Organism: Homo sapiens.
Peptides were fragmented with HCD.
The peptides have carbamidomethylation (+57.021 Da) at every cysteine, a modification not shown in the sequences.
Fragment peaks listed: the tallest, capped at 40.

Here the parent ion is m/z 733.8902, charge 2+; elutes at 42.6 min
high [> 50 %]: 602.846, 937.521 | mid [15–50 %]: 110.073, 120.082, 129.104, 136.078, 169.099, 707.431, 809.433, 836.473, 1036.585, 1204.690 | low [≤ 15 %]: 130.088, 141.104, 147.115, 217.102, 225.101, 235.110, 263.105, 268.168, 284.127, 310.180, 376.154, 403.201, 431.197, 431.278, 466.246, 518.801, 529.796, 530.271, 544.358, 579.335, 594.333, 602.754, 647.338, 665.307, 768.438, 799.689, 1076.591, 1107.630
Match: FDPAVTEYIQRK - near certain, 99%
Mods: none
Calculated monoisotopic mass: 1465.7565 Da
Precursor mass error: +6.3 ppm
Matched intensity: 82%
Cleavages seen: 9 of 11
From protein: Fructose-1,6-bisphosphatase 1 (FBP1, P09467)
Taxon: Homo sapiens
Order taken from the database: F1-D2, Q10-R11
Marked peaks: [(147.12, "y1"), (431.28, "y3"), (544.36, "y4"), (707.43, "y5"), (836.47, "y6"), (937.52, "y7"), (1036.59, "y8"), (518.80, "y8 2+"), (1107.63, "y9"), (1204.69, "y10"), (602.85, "y10 2+"), (263.11, "b2"), (431.20, "b4"), (530.27, "b5"), (129.10, "y1-H2O"), (130.09, "y1-NH3"), (594.33, "y10-NH3 2+"), (235.11, "a2"), (403.20, "a4"), (141.10, "internal PA-CO"), (169.10, "internal PA"), (268.17, "internal PAV"), (284.13, "internal DPA"), (120.08, "imm F"), (136.08, "imm Y")]